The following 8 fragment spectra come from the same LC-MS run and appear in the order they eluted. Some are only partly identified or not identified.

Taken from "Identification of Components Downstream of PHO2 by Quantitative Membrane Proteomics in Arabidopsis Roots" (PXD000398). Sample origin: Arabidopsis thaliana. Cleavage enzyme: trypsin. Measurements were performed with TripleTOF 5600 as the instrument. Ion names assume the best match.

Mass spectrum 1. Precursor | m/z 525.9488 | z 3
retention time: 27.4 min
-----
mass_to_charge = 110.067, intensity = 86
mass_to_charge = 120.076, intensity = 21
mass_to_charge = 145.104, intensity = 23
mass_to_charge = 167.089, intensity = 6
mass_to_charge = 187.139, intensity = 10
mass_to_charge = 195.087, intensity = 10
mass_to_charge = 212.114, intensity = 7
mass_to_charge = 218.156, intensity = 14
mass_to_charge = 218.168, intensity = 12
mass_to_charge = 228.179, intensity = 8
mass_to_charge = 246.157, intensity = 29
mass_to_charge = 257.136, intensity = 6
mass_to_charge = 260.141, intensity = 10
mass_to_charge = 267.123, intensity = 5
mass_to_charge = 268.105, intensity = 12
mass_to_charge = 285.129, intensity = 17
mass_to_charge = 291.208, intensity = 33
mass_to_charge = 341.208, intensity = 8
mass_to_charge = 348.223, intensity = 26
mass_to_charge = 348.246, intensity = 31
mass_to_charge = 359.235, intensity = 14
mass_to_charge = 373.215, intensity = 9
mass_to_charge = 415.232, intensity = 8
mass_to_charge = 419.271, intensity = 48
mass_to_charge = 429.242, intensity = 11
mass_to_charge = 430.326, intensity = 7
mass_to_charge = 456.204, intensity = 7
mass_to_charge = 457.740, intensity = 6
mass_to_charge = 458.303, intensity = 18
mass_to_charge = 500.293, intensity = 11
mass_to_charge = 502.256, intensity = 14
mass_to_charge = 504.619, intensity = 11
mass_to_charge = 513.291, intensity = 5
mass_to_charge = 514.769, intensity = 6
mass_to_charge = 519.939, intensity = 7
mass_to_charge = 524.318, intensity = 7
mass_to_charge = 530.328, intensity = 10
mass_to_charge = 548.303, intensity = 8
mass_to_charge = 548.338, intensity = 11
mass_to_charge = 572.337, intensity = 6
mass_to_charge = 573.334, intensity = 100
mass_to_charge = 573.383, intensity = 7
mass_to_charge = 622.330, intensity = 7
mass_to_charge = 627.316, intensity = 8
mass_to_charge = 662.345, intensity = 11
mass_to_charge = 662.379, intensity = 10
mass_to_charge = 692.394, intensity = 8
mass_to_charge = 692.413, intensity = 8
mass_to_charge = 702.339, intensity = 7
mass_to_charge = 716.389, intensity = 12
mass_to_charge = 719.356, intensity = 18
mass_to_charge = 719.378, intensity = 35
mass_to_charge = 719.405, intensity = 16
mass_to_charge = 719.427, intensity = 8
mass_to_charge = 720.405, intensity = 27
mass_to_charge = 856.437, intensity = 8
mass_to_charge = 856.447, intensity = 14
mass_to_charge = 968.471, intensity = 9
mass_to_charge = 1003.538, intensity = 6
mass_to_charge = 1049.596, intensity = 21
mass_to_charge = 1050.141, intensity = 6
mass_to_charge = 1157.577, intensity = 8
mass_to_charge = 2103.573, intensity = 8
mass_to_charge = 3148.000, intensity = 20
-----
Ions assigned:
y3 +AGK(+144.10): 419.27
y6 +GNE: 719.38
y7 +H: 856.44
y8 2+ +F: 502.26
b1 +(+144.10)-T: 246.16
b2 +L: 359.24
b3 +V: 458.30
b4 +D: 573.33
b5 +F: 720.41
b6 2+ +H: 429.24
b7 2+ +G: 457.74
b8 2+ +N: 514.77
b9 +E: 1157.58
a5: 692.41
parent-H2O 3+: 519.94
ID: (+144.10)-TLVDFHGNEAGK(+144.10)
Certainty: secure, 99%
Mass error: -3.2 ppm | Backbone bonds with an ion: 9 of 11

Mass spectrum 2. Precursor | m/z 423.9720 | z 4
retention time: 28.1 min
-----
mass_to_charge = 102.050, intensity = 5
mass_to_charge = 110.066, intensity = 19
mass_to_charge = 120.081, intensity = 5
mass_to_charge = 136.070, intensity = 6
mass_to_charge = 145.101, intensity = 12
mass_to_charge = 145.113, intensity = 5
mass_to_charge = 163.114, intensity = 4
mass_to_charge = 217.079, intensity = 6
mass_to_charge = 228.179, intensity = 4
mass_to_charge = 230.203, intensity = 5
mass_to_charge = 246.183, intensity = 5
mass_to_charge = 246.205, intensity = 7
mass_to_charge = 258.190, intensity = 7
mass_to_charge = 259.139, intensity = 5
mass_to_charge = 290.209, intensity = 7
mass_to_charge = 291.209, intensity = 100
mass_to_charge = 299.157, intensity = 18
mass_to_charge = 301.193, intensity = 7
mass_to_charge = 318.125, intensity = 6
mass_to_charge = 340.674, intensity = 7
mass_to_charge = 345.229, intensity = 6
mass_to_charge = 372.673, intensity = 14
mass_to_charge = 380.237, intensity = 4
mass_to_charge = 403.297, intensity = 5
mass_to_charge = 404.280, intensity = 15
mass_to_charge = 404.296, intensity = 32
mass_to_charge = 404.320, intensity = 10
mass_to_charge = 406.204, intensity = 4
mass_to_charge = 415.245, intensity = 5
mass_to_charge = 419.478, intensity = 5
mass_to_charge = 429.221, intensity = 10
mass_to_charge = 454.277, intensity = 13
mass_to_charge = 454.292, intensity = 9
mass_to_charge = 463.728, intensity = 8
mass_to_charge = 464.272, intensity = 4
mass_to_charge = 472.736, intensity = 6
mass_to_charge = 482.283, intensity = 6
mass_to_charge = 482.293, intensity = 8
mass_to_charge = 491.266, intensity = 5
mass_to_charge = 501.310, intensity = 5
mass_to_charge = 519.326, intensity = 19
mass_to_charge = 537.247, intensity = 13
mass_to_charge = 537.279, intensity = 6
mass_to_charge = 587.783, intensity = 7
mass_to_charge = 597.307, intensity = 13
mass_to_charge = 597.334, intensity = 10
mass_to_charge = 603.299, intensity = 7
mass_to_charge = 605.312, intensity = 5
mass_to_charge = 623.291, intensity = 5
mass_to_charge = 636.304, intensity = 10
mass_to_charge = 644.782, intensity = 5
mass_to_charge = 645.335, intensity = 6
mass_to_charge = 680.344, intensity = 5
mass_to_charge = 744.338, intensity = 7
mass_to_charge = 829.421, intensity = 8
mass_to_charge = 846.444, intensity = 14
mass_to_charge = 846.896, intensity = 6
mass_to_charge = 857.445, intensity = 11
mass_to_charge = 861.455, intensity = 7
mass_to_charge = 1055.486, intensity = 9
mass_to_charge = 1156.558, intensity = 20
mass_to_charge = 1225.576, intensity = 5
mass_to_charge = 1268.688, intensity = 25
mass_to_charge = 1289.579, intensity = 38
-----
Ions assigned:
y1 +K(+144.10): 291.21
y2 +I: 404.30
y3 +D: 519.33
b1 +(+144.10)-L: 258.19
b2 +S: 345.23
b3 +H: 482.28
b4 +D: 597.31
b4 2+: 299.16
b5 +M(+15.99): 744.34
b5 2+: 372.67
b6 +L: 857.45
b6 2+: 429.22
b7 2+ +S: 472.74
b8 2+ +E: 537.25
b9 2+ +T: 587.78
b10 +D: 1289.58
y3-H2O: 501.31
b3-H2O: 464.27
b5-CH4SO: 680.34
b7-H2O 2+: 463.73
b8-H2O: 1055.49
b9-H2O: 1156.56
b10-CH4SO: 1225.58
a1: 230.20
a3: 454.29
parent-H2O 4+: 419.48
int. SE: 217.08
ID: (+144.10)-LSHDM(+15.99)LSETDIK(+144.10)
Certainty: secure, 99%
Mass error: -3.2 ppm | Backbone bonds with an ion: 11 of 11

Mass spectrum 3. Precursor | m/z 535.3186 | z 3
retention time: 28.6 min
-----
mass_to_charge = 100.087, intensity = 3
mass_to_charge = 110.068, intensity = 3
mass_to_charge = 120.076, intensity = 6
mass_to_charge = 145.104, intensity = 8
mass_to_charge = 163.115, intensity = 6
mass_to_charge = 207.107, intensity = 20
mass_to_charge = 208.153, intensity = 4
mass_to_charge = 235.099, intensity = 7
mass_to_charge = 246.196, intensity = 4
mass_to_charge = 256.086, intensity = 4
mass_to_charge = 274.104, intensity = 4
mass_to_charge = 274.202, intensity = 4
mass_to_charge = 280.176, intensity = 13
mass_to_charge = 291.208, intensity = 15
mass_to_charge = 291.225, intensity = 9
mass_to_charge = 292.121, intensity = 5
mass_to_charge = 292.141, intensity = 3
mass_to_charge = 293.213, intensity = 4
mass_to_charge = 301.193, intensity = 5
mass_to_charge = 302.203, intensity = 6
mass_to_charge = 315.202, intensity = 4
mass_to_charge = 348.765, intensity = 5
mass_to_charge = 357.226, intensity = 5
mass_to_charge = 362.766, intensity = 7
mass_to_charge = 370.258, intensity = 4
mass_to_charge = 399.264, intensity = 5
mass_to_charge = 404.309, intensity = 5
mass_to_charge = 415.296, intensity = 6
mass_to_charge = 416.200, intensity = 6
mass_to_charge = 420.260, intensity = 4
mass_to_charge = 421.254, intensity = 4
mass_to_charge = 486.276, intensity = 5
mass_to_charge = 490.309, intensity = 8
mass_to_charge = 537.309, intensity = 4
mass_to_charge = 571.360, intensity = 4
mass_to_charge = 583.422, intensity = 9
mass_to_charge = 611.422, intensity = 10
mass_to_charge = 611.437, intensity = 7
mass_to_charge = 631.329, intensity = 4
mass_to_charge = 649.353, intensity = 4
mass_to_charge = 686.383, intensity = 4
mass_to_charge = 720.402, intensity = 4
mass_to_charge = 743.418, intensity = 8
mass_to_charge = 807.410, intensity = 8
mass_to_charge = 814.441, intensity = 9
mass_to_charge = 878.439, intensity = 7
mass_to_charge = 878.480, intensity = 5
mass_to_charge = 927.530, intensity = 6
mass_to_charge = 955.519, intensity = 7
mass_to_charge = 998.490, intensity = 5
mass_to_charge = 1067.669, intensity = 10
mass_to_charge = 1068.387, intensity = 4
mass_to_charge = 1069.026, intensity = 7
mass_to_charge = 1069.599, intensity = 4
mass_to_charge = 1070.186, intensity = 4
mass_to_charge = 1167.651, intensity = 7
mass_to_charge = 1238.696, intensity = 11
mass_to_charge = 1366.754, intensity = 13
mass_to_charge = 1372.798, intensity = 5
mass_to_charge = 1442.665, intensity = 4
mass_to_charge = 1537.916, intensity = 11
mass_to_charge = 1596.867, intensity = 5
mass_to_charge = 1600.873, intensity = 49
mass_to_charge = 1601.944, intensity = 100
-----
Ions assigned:
y7: 807.41
y8 +A: 878.44
y3-CH4SO: 357.23
y5-CH4SO: 571.36
y6-CH4SO: 686.38
y8-CH4SO: 814.44
y9-CH4SO: 927.53
ID: (+144.10)-K(+144.10)PVIAGDTLVM(+15.99)R
Certainty: uncertain, 60%

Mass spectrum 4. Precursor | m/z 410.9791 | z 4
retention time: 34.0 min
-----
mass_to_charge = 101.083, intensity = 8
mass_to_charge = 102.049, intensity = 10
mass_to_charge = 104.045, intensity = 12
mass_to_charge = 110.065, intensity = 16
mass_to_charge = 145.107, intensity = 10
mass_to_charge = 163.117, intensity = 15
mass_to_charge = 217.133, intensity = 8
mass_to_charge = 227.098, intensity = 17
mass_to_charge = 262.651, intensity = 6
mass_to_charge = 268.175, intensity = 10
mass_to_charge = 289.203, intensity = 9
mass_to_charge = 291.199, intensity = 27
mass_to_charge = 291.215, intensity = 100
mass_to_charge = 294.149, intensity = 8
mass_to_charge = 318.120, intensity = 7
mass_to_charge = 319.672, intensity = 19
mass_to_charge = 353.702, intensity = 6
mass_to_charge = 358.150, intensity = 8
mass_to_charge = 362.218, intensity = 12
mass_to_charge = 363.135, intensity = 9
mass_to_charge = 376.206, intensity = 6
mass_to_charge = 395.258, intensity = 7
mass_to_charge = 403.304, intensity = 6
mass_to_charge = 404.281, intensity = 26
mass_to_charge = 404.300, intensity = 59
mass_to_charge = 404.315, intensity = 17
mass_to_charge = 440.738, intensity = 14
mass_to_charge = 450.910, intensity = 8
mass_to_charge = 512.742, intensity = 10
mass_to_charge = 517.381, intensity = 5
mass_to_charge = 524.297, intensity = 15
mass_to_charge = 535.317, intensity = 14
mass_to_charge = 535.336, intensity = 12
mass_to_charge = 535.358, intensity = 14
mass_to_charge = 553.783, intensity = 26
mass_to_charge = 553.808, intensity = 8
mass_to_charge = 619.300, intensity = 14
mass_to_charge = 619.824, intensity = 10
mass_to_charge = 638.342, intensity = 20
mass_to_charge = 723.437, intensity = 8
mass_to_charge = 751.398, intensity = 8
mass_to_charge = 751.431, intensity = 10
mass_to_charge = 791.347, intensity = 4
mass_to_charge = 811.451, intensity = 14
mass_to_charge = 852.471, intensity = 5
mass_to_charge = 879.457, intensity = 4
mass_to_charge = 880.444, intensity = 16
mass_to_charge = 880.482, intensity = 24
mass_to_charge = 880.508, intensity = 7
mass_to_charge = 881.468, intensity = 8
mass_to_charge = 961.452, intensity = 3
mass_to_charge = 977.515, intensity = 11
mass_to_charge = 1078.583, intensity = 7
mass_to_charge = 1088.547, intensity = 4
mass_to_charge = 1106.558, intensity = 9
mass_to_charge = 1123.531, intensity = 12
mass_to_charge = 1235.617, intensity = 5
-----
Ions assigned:
y1 +K(+144.10): 291.22
y2 +I: 404.30
y3 +M: 535.34
y3 2+: 268.18
b2 +(+144.10)-IH: 395.26
b3 +E: 524.30
b3 2+: 262.65
b4 +N: 638.34
b4 2+: 319.67
b5 +L: 751.43
b6 2+ +E: 440.74
b7 +P: 977.52
b8 +E: 1106.56
b8 2+: 553.78
b9 2+ +M: 619.30
b8-H2O: 1088.55
ID: (+144.10)-IHENLEPEMIK(+144.10)
Certainty: secure, 99%
Mass error: +1.6 ppm | Backbone bonds with an ion: 9 of 10 | Taxon: Arabidopsis thaliana

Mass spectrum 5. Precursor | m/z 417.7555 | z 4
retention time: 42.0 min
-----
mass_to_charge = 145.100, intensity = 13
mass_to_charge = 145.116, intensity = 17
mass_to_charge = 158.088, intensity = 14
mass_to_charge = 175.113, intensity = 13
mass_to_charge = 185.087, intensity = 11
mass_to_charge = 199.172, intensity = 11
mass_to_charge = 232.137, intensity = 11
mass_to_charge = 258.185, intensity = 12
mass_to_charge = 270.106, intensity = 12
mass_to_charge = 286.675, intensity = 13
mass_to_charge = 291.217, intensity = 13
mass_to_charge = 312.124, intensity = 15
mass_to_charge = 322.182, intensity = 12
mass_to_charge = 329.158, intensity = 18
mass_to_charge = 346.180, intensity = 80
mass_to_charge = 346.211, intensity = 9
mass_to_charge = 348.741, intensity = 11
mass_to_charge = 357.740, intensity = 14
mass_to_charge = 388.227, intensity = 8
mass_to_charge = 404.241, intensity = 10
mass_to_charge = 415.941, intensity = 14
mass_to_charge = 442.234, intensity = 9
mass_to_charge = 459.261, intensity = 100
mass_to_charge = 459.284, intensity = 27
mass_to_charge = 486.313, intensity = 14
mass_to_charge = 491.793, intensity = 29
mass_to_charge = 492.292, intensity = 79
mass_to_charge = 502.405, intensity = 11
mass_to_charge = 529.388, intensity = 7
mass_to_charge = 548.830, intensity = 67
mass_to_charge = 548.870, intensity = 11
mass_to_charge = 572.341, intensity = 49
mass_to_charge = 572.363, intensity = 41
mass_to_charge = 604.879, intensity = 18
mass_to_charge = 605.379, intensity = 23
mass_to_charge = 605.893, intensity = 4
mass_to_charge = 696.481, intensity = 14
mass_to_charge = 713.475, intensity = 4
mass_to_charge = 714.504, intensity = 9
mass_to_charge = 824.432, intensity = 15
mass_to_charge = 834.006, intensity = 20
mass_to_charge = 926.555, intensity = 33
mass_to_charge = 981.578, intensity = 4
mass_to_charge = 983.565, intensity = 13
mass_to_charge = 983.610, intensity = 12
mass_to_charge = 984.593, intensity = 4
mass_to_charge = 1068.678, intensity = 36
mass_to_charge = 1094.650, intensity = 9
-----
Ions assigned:
y2 +GR: 232.14
y3 +N: 346.18
y4 +I: 459.26
y5 +L: 572.34
y5 2+: 286.68
b4 2+: 357.74
b6 +PD: 926.56
b7 +G: 983.57
b7 2+: 492.29
b8 2+ +I: 548.83
b9 2+ +L: 605.38
y1-NH3: 158.09
y3-NH3: 329.16
y4-NH3: 442.23
b4-H2O 2+: 348.74
a2: 502.41
int. PDG: 270.11
ID: (+144.10)-K(+144.10)LPSPDGILINGR
Certainty: secure, 99%
Mass error: -2.7 ppm | Backbone bonds with an ion: 7 of 12

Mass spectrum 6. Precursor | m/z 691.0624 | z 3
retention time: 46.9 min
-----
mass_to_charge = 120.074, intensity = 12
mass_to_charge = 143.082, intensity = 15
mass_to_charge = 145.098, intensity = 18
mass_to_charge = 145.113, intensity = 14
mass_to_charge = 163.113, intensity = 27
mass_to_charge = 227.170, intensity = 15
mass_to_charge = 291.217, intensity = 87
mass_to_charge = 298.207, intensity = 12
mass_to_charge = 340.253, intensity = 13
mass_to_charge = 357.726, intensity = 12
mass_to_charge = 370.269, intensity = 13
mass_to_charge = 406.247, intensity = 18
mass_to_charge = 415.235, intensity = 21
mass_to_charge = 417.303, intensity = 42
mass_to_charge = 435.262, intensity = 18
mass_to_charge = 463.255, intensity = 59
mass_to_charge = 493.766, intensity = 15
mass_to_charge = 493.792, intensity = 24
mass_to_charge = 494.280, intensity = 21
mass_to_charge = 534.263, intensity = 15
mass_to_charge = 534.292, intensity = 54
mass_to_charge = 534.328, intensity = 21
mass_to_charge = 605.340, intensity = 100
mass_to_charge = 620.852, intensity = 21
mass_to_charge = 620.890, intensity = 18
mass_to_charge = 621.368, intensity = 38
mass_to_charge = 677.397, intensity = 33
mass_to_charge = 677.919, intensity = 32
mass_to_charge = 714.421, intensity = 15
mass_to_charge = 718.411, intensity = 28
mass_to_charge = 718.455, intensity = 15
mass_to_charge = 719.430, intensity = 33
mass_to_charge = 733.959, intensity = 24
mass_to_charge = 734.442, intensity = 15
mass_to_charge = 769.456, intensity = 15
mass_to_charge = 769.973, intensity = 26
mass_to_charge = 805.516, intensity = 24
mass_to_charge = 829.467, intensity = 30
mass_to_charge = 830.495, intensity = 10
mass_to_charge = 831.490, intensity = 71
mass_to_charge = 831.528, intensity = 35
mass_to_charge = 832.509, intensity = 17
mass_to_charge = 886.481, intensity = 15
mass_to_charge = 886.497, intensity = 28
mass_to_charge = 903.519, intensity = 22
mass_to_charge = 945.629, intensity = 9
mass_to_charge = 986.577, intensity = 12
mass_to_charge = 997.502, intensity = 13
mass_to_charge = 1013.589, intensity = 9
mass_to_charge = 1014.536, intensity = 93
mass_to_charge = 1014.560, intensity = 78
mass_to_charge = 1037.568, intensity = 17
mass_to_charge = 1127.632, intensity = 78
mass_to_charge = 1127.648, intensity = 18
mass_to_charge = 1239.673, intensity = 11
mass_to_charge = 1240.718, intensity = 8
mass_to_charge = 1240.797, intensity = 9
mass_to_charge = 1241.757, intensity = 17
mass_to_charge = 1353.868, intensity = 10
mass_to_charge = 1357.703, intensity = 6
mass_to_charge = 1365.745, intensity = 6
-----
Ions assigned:
y1 +K(+144.10): 291.22
y2 +D: 406.25
y3 +G: 463.26
y4 +A: 534.29
y5 +A: 605.34
y6 +L: 718.41
y7 +I: 831.49
b1 +(+144.10)-K(+144.10): 417.30
b4 +PAE: 714.42
b4 2+: 357.73
b5 +D: 829.47
b5 2+: 415.24
b6 +G: 886.48
b7 +Q: 1014.54
b8 +L: 1127.63
b9 +I: 1240.72
b9 2+: 620.85
b10 2+ +I: 677.40
b12 2+ +LA: 769.46
b7-NH3: 997.50
int. AA: 143.08
ID: (+144.10)-K(+144.10)PAEDGQLIILAAGDK(+144.10)
Certainty: probable, 90%
Mass error: -19.1 ppm | Backbone bonds with an ion: 13 of 15

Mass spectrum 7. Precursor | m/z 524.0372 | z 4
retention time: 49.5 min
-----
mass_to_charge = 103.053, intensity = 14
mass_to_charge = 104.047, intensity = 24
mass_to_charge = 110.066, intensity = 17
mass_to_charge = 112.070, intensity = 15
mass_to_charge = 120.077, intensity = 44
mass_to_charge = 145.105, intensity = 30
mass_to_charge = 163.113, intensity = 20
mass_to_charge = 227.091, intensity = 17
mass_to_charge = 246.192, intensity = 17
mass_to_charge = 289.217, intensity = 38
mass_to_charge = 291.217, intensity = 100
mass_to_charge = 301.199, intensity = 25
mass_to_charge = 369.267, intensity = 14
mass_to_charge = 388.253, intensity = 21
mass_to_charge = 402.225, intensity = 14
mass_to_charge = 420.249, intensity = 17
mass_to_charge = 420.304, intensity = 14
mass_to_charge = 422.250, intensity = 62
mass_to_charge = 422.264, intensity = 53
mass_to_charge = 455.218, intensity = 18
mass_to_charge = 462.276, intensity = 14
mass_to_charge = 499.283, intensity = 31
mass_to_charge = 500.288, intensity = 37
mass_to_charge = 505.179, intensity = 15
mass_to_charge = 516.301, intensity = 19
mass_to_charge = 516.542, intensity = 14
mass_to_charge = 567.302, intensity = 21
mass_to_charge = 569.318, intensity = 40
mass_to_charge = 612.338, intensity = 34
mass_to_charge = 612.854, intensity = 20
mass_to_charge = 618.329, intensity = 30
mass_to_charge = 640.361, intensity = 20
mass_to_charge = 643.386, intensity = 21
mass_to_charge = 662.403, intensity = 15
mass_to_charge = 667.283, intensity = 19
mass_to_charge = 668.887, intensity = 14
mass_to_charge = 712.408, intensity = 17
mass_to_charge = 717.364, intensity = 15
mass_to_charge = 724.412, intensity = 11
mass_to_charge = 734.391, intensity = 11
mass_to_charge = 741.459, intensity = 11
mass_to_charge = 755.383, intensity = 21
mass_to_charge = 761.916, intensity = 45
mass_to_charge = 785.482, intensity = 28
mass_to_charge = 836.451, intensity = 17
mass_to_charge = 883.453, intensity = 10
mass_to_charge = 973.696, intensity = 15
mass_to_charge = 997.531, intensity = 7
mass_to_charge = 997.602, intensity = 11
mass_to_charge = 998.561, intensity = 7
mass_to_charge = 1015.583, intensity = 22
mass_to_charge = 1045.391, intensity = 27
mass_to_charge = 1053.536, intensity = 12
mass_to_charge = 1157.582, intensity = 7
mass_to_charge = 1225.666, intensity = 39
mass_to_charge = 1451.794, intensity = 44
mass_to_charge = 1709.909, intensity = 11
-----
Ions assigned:
y1 +K(+144.10): 291.22
y2 +M: 422.25
y3 +F: 569.32
y4 +A: 640.36
y5 +D: 755.38
y7 +EI: 997.53
b7 2+: 500.29
b9 +PE: 1225.67
b13 2+: 836.45
ID: (+144.10)-EAGIK(+144.10)PDPEIDAFMK(+144.10)
Certainty: secure, 99%
Mass error: -2.1 ppm | Backbone bonds with an ion: 8 of 14 | Taxon: Arabidopsis thaliana

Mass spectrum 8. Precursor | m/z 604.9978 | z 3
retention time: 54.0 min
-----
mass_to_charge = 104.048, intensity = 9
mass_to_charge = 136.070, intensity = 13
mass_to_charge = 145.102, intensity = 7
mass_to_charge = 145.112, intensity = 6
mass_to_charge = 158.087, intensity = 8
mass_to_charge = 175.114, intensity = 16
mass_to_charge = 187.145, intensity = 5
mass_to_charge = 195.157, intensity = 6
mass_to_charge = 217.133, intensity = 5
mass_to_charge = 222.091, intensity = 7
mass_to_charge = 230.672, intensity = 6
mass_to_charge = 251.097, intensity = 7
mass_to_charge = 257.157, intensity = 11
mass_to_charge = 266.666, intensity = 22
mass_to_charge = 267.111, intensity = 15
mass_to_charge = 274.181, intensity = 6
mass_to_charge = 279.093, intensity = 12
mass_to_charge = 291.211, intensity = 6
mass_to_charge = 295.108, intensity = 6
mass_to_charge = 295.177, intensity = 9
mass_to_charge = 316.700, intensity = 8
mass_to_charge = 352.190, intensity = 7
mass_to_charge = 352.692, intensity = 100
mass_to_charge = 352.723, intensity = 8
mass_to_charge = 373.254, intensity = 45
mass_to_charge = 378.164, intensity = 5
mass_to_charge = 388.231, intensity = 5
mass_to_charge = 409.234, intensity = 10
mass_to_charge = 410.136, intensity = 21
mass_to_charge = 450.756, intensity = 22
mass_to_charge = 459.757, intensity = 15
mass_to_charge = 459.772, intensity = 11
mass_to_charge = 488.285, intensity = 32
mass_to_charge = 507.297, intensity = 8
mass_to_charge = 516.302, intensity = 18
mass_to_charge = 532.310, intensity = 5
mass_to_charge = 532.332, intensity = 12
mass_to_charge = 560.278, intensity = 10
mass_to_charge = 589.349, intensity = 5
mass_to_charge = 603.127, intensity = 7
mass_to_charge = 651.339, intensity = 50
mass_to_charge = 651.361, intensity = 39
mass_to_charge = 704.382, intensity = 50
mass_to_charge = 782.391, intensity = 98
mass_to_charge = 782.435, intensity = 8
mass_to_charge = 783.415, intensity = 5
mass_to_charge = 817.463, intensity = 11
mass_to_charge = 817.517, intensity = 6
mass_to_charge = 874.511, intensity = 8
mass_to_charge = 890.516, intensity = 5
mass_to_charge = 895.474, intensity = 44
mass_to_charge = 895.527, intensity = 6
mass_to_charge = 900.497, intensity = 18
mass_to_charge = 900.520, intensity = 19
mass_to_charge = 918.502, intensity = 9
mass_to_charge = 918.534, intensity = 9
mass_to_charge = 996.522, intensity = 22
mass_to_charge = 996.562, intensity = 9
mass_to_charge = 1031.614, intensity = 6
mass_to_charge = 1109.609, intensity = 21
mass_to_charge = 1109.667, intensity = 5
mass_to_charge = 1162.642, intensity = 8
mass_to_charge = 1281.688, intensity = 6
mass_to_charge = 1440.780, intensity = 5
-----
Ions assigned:
y3 +VVR: 373.25
y4 +D: 488.29
y5 +Y: 651.34
y6 +M: 782.39
y7 +I: 895.47
y8 +T: 996.52
y9 +L: 1109.61
b2 +(+144.10)-K(+144.10)D: 532.33
b2 2+: 266.67
b3 +G: 589.35
b3 2+: 295.18
b4 +D: 704.38
b4 2+: 352.69
b5 +L: 817.46
b5 2+: 409.23
b6 +T: 918.50
b6 2+: 459.76
b7 +I: 1031.61
b7 2+: 516.30
b8 +M: 1162.64
y2-NH3: 257.16
b6-H2O: 900.50
b6-H2O 2+: 450.76
b7-H2O 2+: 507.30
a6: 890.52
int. MY: 295.11
int. YDV: 378.16
int. MYD: 410.14
ID: (+144.10)-K(+144.10)DGDLTIMYDVVR
Certainty: secure, 99%
Mass error: +1.1 ppm | Backbone bonds with an ion: 9 of 12